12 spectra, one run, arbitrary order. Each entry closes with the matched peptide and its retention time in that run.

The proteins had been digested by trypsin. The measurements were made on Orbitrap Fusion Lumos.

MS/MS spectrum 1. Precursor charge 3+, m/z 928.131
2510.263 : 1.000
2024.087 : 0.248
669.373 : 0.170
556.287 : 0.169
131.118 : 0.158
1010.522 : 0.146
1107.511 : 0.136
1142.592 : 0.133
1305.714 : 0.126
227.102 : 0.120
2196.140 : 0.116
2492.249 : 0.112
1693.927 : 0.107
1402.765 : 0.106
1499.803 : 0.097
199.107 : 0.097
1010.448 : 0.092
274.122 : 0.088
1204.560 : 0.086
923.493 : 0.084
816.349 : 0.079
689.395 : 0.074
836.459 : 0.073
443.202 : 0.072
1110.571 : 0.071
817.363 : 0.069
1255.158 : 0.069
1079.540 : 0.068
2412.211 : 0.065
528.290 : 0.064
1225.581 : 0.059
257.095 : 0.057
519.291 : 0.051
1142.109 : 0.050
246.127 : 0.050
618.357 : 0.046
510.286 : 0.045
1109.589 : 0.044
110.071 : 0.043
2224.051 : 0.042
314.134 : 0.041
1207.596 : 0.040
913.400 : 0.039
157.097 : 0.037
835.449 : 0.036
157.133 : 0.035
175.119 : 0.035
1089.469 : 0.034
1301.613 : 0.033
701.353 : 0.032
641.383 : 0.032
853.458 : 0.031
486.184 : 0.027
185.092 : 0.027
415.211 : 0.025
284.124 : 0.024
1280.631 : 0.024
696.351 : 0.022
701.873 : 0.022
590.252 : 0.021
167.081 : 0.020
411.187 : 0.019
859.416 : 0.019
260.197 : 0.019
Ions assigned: 175.119 = y1 +R, 519.291 = y5, 618.357 = y6 +V, 689.395 = y7 +A, 836.459 = y8 +F, 923.493 = y9 +S, 1010.522 = y10 +S, 1109.589 = y11 +V, 1305.714 = y13 +PV, 1402.765 = y14 +P, 1499.803 = y15 +P, 1693.927 = y17 +PP, 2024.087 = y20 +SSR, 2196.140 = y22 +GD, 2412.211 = y24 +ES, 274.122 = b2 +LC(+57.02), 1089.469 = b10, 2492.249 = y25-NH3, 246.127 = a2, 314.134 = int. PES, 486.184 = int. PESGD
ID: LC(+57.02)PESGDSSRPPPPPVVSSFAVSGTVR
Confidence: 0.99
Other contenders: none close
Recorded at 10.9 min

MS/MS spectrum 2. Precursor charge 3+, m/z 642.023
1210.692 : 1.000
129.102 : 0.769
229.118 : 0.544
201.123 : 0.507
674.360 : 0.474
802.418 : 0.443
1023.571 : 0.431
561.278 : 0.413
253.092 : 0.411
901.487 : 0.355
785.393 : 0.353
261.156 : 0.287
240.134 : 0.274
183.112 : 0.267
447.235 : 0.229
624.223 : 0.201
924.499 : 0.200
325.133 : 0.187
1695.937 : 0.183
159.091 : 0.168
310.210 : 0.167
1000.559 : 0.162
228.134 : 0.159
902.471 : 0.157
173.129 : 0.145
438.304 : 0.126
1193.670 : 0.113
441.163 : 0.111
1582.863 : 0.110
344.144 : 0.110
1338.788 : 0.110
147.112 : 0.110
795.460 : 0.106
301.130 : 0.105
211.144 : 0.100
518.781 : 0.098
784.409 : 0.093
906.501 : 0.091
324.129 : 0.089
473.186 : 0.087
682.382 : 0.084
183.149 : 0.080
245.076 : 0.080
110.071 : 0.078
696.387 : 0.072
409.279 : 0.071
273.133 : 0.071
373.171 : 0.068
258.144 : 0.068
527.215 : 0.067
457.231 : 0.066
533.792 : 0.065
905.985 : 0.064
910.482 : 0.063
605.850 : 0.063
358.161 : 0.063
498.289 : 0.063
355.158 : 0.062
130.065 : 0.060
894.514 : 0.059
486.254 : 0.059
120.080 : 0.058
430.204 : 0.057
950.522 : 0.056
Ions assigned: 147.112 = y1 +K, 261.156 = y2 +N, 447.235 = y3 +W, 561.278 = y4 +N, 674.360 = y5 +L, 802.418 = y6 +Q, 901.487 = y7 +V, 1000.559 = y8 +V, 1210.692 = y10 +PL, 605.850 = y10 2+, 1338.788 = y11 +K, 1582.863 = y13 +DE, 1695.937 = y14 +I, 905.985 = y15 2+ +D, 229.118 = b2 +LD, 457.231 = b4 +ID, 924.499 = b8, 1023.571 = b9 +V, 129.102 = y1-H2O, 430.204 = y3-NH3, 785.393 = y6-NH3, 1193.670 = y10-NH3, 906.501 = b8-H2O, 201.123 = a2, 183.149 = int. PL-CO, 211.144 = int. PL, 228.134 = int. VQ, 240.134 = int. EK-H2O, 245.076 = int. DE, 258.144 = int. EK, 273.133 = int. NW-CO, 301.130 = int. NW, 310.210 = int. PLV, 344.144 = int. DID, 355.158 = int. DEK-H2O, 358.161 = int. IDE, 373.171 = int. DEK, 409.279 = int. PLVV, 438.304 = int. KPLV, 473.186 = int. DIDE, 486.254 = int. IDEK, 159.091 = immonium W
ID: LDIDEKPLVVQLNWNK
Confidence: 0.99
Other contenders: none close
Recorded at 12.9 min

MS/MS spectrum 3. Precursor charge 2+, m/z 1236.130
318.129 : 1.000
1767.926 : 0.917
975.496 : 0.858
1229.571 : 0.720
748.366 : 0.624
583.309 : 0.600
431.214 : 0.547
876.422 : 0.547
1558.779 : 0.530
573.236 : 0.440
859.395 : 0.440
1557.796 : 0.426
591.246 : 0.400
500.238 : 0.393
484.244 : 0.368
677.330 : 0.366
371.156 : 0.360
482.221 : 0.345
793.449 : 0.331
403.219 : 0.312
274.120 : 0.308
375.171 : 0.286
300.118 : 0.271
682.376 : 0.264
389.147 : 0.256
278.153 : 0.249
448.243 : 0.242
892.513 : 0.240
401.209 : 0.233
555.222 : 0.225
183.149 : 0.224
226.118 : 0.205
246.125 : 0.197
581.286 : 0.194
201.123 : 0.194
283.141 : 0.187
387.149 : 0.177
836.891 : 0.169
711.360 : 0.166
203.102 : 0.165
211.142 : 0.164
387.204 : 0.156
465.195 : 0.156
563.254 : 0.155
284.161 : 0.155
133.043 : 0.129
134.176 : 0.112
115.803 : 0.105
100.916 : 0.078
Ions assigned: 278.153 = y2 +MK, 677.330 = y6, 748.366 = y7 +A, 876.422 = y8 +Q, 975.496 = y9 +V, 1557.796 = y15, 1767.926 = y17 +PL, 203.102 = b2 +TT, 318.129 = b3 +D, 431.214 = b4 +L, 591.246 = b5 +C(+57.02), 375.171 = y3-H2O, 859.395 = y8-NH3, 300.118 = b3-H2O, 573.236 = b5-H2O, 403.219 = a4, 246.125 = int. LC(+57.02)-CO, 274.120 = int. LC(+57.02), 371.156 = int. PSAD, 387.204 = int. LC(+57.02)I, 389.147 = int. DLC(+57.02), 583.309 = int. PSADLV, 133.043 = immonium C(cam)
ID: TTDLC(+57.02)IPLPSADLVVQAGQVDMK
Confidence: 0.99
Other contenders: none close
Recorded at 16.3 min

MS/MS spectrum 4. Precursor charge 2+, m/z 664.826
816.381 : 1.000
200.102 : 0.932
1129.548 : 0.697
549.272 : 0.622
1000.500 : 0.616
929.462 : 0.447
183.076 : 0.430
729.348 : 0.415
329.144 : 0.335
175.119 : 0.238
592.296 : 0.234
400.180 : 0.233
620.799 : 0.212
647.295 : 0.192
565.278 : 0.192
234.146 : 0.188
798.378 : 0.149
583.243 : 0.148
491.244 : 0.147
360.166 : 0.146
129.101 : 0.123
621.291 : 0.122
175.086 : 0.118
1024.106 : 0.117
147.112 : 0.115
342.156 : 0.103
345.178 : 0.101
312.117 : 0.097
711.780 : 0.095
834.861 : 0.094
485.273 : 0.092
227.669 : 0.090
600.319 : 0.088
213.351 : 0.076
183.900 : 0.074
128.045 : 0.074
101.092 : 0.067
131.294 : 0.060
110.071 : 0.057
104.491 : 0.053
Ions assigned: 147.112 = y1 +K, 234.146 = y2 +S, 491.244 = y4 +EQ, 592.296 = y5 +T, 729.348 = y6 +H, 816.381 = y7 +S, 929.462 = y8 +L, 1000.500 = y9 +A, 1129.548 = y10 +E, 565.278 = y10 2+, 200.102 = b2 +AQ, 329.144 = b3 +E, 400.180 = b4 +A, 129.101 = y1-H2O, 345.178 = y3-NH3, 798.378 = y7-H2O, 620.799 = y11-NH3 2+, 183.076 = b2-NH3, 312.117 = b3-NH3, 110.071 = immonium H
ID: AQEALSHTEQSK
Confidence: 0.99
Other contenders: none close
Recorded at 2.7 min

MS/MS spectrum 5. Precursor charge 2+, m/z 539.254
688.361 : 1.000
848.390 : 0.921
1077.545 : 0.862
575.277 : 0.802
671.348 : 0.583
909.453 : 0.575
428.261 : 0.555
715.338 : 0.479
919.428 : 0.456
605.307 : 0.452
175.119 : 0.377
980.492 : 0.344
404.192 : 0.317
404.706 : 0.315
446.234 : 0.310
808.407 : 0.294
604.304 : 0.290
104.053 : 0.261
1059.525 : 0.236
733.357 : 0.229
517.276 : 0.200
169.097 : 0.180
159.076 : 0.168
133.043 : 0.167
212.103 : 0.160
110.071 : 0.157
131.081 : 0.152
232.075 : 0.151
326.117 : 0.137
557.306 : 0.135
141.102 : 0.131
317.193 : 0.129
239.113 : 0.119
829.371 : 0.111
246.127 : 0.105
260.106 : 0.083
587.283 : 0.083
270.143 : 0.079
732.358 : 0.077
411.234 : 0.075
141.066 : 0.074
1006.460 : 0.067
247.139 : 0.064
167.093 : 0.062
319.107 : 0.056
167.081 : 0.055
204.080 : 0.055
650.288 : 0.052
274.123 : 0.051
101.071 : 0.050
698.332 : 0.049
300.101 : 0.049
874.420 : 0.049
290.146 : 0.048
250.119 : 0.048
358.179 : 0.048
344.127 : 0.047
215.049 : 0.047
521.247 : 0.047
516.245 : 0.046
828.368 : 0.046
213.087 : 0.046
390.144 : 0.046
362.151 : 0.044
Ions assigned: 175.119 = y1 +R, 317.193 = y3 +AA, 446.234 = y4 +E, 575.277 = y5 +E, 688.361 = y6 +L, 848.390 = y7 +C(+57.02), 919.428 = y8 +A, 1006.460 = y9 +S, 159.076 = b2 +AS, 390.144 = b4 +AC(+57.02), 141.066 = b2-H2O, 212.103 = b3-H2O, 131.081 = a2, 362.151 = a4, 319.107 = int. SAC(+57.02), 133.043 = immonium C(cam)
ID: ASAC(+57.02)LEEAAR
Confidence: 0.99
Other contenders: none close
Recorded at 4.7 min

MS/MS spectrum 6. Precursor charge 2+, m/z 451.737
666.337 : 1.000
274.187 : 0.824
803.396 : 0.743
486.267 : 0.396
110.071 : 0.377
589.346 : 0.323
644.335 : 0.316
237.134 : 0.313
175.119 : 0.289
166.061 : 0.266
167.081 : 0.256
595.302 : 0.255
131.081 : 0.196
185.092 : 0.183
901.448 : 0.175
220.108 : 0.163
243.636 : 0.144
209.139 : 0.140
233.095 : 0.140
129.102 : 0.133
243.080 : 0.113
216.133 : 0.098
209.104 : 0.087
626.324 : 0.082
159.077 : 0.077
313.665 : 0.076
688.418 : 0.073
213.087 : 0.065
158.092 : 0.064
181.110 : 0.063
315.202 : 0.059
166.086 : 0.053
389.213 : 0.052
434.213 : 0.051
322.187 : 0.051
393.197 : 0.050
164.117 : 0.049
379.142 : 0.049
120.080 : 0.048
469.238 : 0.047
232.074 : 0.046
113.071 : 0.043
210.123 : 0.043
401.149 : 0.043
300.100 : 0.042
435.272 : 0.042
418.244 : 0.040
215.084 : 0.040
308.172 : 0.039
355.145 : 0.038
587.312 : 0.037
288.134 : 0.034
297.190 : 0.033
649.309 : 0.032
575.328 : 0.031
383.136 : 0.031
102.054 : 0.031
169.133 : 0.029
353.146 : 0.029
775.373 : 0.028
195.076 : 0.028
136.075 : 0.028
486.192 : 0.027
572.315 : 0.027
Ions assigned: 175.119 = y1 +R, 435.272 = y3 +FL, 595.302 = y4 +C(+57.02), 666.337 = y5 +A, 803.396 = y6 +H, 237.134 = b2 +VH, 308.172 = b3 +A, 158.092 = y1-NH3, 418.244 = y3-NH3, 649.309 = y5-NH3, 209.139 = a2, 379.142 = int. AC(+57.02)F, 110.071 = immonium H, 120.080 = immonium F
ID: VHAC(+57.02)FLR
Confidence: 0.98
Other contenders: none close
Recorded at 5.3 min

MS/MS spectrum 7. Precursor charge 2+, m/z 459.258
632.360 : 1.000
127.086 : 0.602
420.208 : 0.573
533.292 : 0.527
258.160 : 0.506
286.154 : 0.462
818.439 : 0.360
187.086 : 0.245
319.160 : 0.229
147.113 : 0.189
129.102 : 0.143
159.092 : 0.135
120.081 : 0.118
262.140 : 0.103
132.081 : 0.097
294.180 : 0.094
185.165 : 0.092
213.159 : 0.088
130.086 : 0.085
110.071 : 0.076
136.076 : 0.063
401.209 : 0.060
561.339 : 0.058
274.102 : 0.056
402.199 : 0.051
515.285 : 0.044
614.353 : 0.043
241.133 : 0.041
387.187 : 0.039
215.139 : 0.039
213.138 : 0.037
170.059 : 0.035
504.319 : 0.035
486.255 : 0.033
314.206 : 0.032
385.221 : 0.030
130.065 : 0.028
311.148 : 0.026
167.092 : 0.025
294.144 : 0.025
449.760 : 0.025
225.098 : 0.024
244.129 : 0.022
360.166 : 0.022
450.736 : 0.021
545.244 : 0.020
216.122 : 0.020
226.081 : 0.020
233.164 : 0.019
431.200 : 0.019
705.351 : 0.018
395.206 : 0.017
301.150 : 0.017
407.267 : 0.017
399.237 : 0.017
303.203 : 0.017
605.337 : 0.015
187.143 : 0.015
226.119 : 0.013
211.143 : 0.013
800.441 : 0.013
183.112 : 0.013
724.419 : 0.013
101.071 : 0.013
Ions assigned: 147.113 = y1 +K, 262.140 = y2 +D, 319.160 = y3 +G, 420.208 = y4 +T, 533.292 = y5 +L, 632.360 = y6 +V, 818.439 = y7 +W, 286.154 = b2 +VW, 385.221 = b3 +V, 129.102 = y1-H2O, 130.086 = y1-NH3, 244.129 = y2-H2O, 301.150 = y3-H2O, 402.199 = y4-H2O, 515.285 = y5-H2O, 614.353 = y6-H2O, 401.209 = y7-NH3 2+, 258.160 = a2, 185.165 = int. VL-CO, 187.143 = int. LT-CO, 213.159 = int. VL, 215.139 = int. LT, 274.102 = int. TGD, 314.206 = int. VLT, 387.187 = int. LTGD, 399.237 = int. WVL, 159.092 = immonium W
ID: VWVLTGDK
Confidence: 0.99
Other contenders: none close
Recorded at 9.4 min

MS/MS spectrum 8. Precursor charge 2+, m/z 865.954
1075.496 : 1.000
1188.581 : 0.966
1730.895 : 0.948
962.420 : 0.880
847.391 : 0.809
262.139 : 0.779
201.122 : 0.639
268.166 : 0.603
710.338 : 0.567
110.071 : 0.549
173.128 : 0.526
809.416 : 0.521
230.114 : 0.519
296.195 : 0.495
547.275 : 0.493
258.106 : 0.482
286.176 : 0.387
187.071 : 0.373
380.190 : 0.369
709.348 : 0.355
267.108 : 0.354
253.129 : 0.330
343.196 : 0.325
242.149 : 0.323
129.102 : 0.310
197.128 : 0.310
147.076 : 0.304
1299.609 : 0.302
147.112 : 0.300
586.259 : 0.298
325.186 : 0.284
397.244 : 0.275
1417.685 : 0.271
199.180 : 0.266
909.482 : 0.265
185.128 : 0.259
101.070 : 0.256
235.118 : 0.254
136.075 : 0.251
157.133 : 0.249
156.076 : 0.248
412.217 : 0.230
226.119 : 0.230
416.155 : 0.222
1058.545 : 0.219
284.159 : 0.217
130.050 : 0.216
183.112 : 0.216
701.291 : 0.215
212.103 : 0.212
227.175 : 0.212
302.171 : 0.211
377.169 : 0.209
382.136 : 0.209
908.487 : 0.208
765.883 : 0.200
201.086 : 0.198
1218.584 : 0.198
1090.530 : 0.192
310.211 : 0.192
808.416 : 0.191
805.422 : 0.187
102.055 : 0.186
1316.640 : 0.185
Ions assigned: 147.112 = y1 +K, 262.139 = y2 +D, 377.169 = y3 +D, 547.275 = y5 +GL, 710.338 = y6 +Y, 847.391 = y7 +H, 962.420 = y8 +D, 1075.496 = y9 +I, 1188.581 = y10 +L, 1316.640 = y11 +Q, 1417.685 = y12 +T, 709.348 = y12 2+, 765.883 = y13 2+ +L, 809.416 = y14 2+ +S, 201.122 = b2 +LS, 129.102 = y1-H2O, 1299.609 = y11-NH3, 183.112 = b2-H2O, 296.195 = b3-H2O, 397.244 = b4-H2O, 173.128 = a2, 1730.895 = prec, 199.180 = int. LI-CO, 212.103 = int. TQ-H2O, 227.175 = int. LI, 230.114 = int. TQ, 242.149 = int. QL, 284.159 = int. SLT-H2O, 302.171 = int. SLT, 325.186 = int. LTQ-H2O, 343.196 = int. LTQ, 416.155 = int. DHY, 101.070 = immonium Q, 110.071 = immonium H, 136.075 = immonium Y
ID: LSLTQLIDHYGLDDK
Confidence: 0.99
Other contenders: none close
Recorded at 14.1 min

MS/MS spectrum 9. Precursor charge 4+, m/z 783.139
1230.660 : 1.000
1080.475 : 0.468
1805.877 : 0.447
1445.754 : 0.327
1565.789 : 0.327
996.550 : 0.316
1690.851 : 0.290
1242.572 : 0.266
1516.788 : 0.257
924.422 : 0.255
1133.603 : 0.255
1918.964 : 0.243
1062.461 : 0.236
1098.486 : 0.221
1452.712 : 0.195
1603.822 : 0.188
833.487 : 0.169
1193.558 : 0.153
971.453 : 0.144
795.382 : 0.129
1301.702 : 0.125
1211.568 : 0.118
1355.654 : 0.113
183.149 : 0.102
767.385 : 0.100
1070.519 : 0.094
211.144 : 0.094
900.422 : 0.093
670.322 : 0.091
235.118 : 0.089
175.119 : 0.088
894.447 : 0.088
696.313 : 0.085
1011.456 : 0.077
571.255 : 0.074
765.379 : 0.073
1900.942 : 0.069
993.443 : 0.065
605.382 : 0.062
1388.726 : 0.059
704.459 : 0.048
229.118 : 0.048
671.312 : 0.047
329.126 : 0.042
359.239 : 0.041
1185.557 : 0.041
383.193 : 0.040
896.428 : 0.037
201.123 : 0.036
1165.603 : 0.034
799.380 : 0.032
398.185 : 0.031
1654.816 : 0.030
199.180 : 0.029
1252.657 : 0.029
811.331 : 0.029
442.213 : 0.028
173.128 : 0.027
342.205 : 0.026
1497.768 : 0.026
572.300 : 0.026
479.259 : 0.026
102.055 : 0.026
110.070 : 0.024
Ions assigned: 175.119 = y1 +R, 359.239 = y3 +AL, 605.382 = y5 +FV, 833.487 = y7 +EV, 996.550 = y8 +Y, 1133.603 = y9 +H, 1230.660 = y10 +P, 1301.702 = y11 +A, 1388.726 = y12 +S, 1445.754 = y13 +G, 1516.788 = y14 +A, 1603.822 = y15 +S, 1690.851 = y16 +S, 1805.877 = y17 +D, 1918.964 = y18 +L, 342.205 = b3 +LLD, 479.259 = b4 +H, 696.313 = b6 +GC(+57.02), 795.382 = b7 +V, 924.422 = b8 +E, 1011.456 = b9 +S, 1098.486 = b10 +S, 1211.568 = b11 +I, 894.447 = y17-H2O 2+, 1900.942 = y18-H2O, 993.443 = b9-H2O, 1080.475 = b10-H2O, 1193.558 = b11-H2O, 199.180 = a2, 767.385 = a7, 896.428 = a8, 173.128 = int. SI-CO, 201.123 = int. SI, 229.118 = int. LD, 235.118 = int. PH, 398.185 = int. PHY, 102.055 = immonium E, 110.070 = immonium H
ID: LLDHGC(+57.02)VESSILDSSAGSAPHYEVFVALR
Confidence: 0.99
Other contenders: none close
Recorded at 13.2 min

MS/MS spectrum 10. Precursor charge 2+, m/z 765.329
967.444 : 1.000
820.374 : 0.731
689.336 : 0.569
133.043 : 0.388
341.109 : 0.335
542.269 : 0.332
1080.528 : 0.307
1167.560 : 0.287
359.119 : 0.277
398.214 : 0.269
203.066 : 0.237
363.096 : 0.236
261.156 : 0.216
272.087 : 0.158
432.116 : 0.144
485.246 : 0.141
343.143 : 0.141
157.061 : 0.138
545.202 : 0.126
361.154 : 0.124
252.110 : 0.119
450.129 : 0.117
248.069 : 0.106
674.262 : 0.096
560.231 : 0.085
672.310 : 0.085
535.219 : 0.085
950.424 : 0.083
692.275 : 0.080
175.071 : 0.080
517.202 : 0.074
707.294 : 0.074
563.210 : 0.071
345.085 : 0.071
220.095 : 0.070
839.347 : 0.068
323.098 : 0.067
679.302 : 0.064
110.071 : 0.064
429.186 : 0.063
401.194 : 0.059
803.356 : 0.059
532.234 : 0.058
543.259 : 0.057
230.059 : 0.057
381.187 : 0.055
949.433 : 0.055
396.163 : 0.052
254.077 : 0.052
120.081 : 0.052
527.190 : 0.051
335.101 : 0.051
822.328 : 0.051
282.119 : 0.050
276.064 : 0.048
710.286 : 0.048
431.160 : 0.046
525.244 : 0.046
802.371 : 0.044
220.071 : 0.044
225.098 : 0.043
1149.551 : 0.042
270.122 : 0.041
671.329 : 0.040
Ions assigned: 261.156 = y2 +NK, 398.214 = y3 +H, 485.246 = y4 +S, 542.269 = y5 +G, 689.336 = y6 +F, 820.374 = y7 +M, 967.444 = y8 +F, 1080.528 = y9 +L, 1167.560 = y10 +S, 203.066 = b2 +SD, 363.096 = b3 +C(+57.02), 450.129 = b4 +S, 563.210 = b5 +L, 710.286 = b6 +F, 692.275 = b12 2+, 381.187 = y3-NH3, 525.244 = y5-NH3, 671.329 = y6-H2O, 672.310 = y6-NH3, 802.371 = y7-H2O, 803.356 = y7-NH3, 949.433 = y8-H2O, 950.424 = y8-NH3, 1149.551 = y10-H2O, 345.085 = b3-H2O, 432.116 = b4-H2O, 545.202 = b5-H2O, 175.071 = a2, 335.101 = a3, 535.219 = a5, 225.098 = int. SH, 230.059 = int. C(+57.02)S-H2O, 248.069 = int. C(+57.02)S, 252.110 = int. HN, 276.064 = int. DC(+57.02), 282.119 = int. GSH, 343.143 = int. C(+57.02)SL-H2O, 361.154 = int. C(+57.02)SL, 396.163 = int. GSHN, 429.186 = int. FGSH, 110.071 = immonium H, 120.081 = immonium F, 133.043 = immonium C(cam)
ID: SDC(+57.02)SLFMFGSHNK
Confidence: 0.99
Other contenders: none close
Recorded at 9.5 min

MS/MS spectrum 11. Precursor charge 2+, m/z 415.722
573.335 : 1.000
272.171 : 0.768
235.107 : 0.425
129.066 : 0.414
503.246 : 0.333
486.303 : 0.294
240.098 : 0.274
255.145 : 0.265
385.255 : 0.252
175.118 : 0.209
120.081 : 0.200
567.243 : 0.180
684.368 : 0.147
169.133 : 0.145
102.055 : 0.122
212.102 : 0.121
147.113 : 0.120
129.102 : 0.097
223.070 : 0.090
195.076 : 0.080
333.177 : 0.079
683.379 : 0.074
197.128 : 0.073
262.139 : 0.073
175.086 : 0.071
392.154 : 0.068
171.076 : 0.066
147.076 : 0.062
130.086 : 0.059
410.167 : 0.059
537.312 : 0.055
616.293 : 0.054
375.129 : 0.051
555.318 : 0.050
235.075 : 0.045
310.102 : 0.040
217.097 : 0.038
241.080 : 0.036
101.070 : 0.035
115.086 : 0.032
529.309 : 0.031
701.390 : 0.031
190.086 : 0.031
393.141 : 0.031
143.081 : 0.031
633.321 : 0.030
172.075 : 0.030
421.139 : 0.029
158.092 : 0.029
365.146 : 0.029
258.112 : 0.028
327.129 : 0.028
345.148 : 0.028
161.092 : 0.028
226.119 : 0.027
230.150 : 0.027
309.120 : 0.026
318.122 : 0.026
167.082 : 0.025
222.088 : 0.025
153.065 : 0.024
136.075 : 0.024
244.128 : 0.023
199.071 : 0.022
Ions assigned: 175.118 = y1 +R, 272.171 = y2 +P, 385.255 = y3 +L, 486.303 = y4 +T, 573.335 = y5 +S, 701.390 = y6 +Q, 158.092 = y1-NH3, 255.145 = y2-NH3, 555.318 = y5-H2O, 683.379 = y6-H2O, 684.368 = y6-NH3, 240.098 = b2-H2O, 241.080 = b2-NH3, 327.129 = b3-H2O, 102.055 = a1, 101.070 = immonium Q
ID: EQSTLPR
Confidence: 0.99
Other contenders: none close
Recorded at 3.7 min

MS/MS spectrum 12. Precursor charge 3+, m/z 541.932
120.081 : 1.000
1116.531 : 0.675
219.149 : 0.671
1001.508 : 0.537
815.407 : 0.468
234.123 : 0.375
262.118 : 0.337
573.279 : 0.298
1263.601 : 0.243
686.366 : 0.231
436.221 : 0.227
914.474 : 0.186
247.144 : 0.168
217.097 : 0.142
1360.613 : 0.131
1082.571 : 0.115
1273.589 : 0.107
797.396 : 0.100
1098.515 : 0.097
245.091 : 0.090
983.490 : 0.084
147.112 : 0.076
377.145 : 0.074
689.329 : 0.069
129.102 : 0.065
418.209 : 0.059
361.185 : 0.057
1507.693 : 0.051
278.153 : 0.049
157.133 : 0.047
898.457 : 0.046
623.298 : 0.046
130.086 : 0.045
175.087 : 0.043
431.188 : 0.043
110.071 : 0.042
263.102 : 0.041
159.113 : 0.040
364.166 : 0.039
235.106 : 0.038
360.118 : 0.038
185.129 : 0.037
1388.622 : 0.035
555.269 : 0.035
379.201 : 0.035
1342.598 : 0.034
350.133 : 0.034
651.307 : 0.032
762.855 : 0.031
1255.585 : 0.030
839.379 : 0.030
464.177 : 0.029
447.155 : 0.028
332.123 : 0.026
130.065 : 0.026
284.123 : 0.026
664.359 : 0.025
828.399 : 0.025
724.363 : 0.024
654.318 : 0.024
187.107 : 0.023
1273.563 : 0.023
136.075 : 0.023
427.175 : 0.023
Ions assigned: 147.112 = y1 +K, 278.153 = y2 +M, 379.201 = y3 +T, 436.221 = y4 +G, 573.279 = y5 +H, 686.366 = y6 +L, 815.407 = y7 +E, 914.474 = y8 +V, 1001.508 = y9 +S, 1116.531 = y10 +D, 1263.601 = y11 +F, 689.329 = y12 2+ +N, 762.855 = y13 2+ +F, 247.144 = b2 +VF, 361.185 = b3 +N, 623.298 = b11 2+, 129.102 = y1-H2O, 130.086 = y1-NH3, 418.209 = y4-H2O, 555.269 = y5-H2O, 797.396 = y7-H2O, 983.490 = y9-H2O, 1098.515 = y10-H2O, 1360.613 = y12-NH3, 1507.693 = y13-NH3, 219.149 = a2, 159.113 = int. SV-CO, 187.107 = int. SV, 234.123 = int. FN-CO, 235.106 = int. FD-CO, 262.118 = int. FN, 263.102 = int. FD, 332.123 = int. FDS-H2O, 350.133 = int. FDS, 377.145 = int. NFD, 427.175 = int. HGTM, 464.177 = int. NFDS, 110.071 = immonium H, 120.081 = immonium F
ID: VFNFDSVELHGTMK
Confidence: 0.99
Other contenders: none close
Recorded at 10.7 min